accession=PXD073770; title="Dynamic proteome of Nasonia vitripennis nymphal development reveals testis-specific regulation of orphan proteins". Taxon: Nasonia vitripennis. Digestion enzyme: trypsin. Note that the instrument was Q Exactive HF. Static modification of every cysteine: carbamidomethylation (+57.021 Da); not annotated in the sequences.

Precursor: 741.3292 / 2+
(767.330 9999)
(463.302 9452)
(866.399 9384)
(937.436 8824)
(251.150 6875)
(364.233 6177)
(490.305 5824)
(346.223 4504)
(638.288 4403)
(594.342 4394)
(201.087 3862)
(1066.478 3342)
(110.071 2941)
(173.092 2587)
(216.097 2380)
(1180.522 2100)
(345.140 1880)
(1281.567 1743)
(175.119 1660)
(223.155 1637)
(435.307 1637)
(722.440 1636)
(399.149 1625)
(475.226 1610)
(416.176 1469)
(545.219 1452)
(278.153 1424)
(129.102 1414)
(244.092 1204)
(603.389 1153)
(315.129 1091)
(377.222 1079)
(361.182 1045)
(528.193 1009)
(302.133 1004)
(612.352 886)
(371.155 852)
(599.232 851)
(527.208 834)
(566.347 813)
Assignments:
mz,ion
175.119,y1
361.182,y3
475.226,y4
638.288,y5
767.330,y6
866.399,y7
937.436,y8
1066.478,y9
1180.522,y10
1281.567,y11
201.087,b2
302.133,b3
416.176,b4
545.219,b5
399.149,b4-NH3
527.208,b5-H2O
528.193,b5-NH3
599.232,b6-NH3
173.092,a2
216.097,internal TN
244.092,internal NE
315.129,internal NEA
345.140,internal ETN
Assignment: AETNEAVEYNGER, 0.99
Chemical formula: C60H92N18O26
Precursor error: +0.6 ppm
Explained intensity: 55%
Cleavages seen: 10 of 12
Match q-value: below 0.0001
Organism: Nasonia vitripennis
Order not shown by the fragments: A1-E2, G11-E12